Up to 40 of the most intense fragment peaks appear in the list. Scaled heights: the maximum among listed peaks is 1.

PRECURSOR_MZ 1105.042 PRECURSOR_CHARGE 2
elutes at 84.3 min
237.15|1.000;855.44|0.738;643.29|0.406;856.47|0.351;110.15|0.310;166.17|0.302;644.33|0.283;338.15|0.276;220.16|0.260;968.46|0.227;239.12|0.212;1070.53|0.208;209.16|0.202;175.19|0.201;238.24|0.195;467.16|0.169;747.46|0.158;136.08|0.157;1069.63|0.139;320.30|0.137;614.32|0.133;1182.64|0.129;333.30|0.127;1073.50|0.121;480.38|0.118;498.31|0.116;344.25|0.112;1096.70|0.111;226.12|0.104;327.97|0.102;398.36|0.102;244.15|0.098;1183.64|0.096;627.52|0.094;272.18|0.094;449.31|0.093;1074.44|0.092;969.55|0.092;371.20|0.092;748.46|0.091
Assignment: VHTEFNNNALTLPDYFTGR - 0.99
Calculated mass: 2208.0600 Da; Explained intensity: 68%; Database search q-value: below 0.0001; Observed mass: 2208.069 Da
Assigned peaks:
* 110.15 = imm(H)
* 136.08 = imm(Y)
* 175.19 = y1
* 209.16 = a2
* 220.16 = b2-NH3
* 237.15 = b2
* 320.30 = b3-H2O
* 333.30 = y3
* 338.15 = b3
* 449.31 = b4-H2O
* 467.16 = b4
* 480.38 = y4
* 614.32 = b5
* 627.52 = y11(2+)
* 643.29 = y5
* 855.44 = y7
* 856.47 = y7 13C
* 968.46 = y8
* 969.55 = y8 13C
* 1069.63 = y9
* 1182.64 = y10
* 1183.64 = y10 13C

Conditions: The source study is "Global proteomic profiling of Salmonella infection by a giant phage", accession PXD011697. The sample under study is from Salmonella phage SPN3US. Proteins were digested with trypsin. Measured on Orbitrap Fusion Lumos. MS2 resolution: low (0.5 m/z tolerance).